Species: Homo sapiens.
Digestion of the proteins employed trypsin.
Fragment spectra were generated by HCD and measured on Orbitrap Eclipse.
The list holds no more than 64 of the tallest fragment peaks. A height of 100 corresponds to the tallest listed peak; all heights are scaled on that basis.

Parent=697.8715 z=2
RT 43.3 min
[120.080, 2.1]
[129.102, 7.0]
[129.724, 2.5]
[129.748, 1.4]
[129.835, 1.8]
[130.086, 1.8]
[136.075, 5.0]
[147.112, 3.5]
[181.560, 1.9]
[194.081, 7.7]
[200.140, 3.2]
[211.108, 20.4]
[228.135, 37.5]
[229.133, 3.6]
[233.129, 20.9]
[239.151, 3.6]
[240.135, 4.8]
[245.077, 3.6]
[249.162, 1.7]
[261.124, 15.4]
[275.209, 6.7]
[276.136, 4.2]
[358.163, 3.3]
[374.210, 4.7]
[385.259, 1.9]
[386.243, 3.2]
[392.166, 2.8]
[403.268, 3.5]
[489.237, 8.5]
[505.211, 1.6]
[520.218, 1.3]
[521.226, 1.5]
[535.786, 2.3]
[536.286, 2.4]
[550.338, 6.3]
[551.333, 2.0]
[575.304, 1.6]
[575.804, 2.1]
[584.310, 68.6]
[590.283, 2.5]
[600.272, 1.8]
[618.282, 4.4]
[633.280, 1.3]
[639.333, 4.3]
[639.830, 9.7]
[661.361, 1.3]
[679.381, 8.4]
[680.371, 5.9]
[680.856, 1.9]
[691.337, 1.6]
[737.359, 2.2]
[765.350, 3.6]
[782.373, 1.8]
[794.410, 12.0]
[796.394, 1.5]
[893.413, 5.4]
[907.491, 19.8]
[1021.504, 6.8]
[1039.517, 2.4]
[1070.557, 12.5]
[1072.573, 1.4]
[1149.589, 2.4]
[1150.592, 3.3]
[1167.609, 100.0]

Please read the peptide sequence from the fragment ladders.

The precursor ion at m/z 697.8715 carries charge 2+, so its neutral mass is 1393.728 Da.

Reading from the C-terminal end, the y series starts at water plus a proton (19.018):
y1 147.112: +128.094 = K
y2 275.209: +128.097 = K
y3 403.268: +128.059 = Q
y4 550.338: +147.070 = F
y5 679.381: +129.043 = E
y6 794.410: +115.029 = D
y7 907.491: +113.081 = L/I
y8 1070.557: +163.066 = Y
y9 1167.609: +97.052 = P
Between the last y ion and the whole peptide (MH+): 227.13 = a gap (could be A + R, or L/I + N, or Q + V, in either order)

Result: <gap 227.13>PYLDEFQKK, incomplete where a mass is shown. Mass does not tell L from I, so L stands for either.

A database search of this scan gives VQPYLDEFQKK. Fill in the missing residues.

227.13 Da is VQ, whose residues add up to 227.127.
Peptide mass: 1393.724 Da (calculated).

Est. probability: 99%
Marked peaks:
ion	m/z
imm. F	120.08
y1-H2O+	129.10
y1-NH3+	130.09
imm. Y	136.08
y1+	147.11
a2+	200.14
b2-NH3+	211.11
b2+	228.14
int(PY-CO)	233.13
int(DE)	245.08
int(PY)	261.12
y2+	275.21
int(FQ)	276.14
int(LDE)	358.16
int(PYL)	374.21
y3-H2O+	385.26
y3-NH3+	386.24
y3+	403.27
int(PYLD)	489.24
int(YLDE)	521.23
y8++	535.79
y8++ 13C	536.29
y4+	550.34
y9-H2O++	575.30
y9-H2O++ 13C	575.80
y9++	584.31
int(PYLDE)	618.28
y10-H2O++	639.33
y10-NH3++	639.83
y5+	679.38
int(PYLDEF)	765.35
y6+	794.41
y7+	907.49
y8+	1070.56
y9-H2O+	1149.59
y9-NH3+	1150.59
y9+	1167.61